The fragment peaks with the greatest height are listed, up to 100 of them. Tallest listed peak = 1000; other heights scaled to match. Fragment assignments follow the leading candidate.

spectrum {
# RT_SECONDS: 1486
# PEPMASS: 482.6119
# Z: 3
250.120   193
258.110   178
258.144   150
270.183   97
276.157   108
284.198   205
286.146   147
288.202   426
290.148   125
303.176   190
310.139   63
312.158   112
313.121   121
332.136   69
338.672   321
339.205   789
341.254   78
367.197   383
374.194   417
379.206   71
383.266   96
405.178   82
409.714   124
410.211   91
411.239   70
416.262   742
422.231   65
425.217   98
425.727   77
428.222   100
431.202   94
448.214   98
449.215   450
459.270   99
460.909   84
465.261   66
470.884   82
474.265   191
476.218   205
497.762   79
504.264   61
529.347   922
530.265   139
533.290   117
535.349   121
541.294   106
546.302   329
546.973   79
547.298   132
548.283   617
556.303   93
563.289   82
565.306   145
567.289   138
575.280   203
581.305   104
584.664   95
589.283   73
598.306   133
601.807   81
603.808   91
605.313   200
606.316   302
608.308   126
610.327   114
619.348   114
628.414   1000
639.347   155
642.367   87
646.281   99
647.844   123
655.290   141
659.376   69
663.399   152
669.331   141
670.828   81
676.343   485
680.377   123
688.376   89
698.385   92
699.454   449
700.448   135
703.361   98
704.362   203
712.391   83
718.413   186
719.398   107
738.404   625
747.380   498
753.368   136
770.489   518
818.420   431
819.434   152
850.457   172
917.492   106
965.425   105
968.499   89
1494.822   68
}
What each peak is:
284.198,internal AVL
303.176,y_2+
312.158,internal PDV
332.136,b_3-H2O+
338.672,b_6++
374.194,b_7++
409.714,b_8++
416.262,y_3+
431.202,b_4-H2O+
449.215,b_4+
529.347,y_4+
548.283,b_5+
628.414,y_5+
676.343,b_6+
699.454,y_6+
747.380,b_7+
770.489,y_7+
818.420,b_8+
917.492,b_9+
Candidate: HPDVVQAAVLLQR
P(correct): 0.99
Also possible: -
Chemical formula: C64H108N20O18; Precursor mass error: -0.8 ppm; Matched intensity: 41%; Bonds covered: 8 of 12; Measured neutral mass: 1444.814 Da; Residues whose order the peaks leave open: H1-V4, Q12-R13

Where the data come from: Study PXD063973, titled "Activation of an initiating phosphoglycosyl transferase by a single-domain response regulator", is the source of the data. The sample was prepared from Myxococcus xanthus DK 1622. Recorded for this sample: strain: DK1622 background; material: cells. Proteins were cut into peptides with trypsin. The fragmentation method was HCD, and the measurements were made on Orbitrap Exploris 480.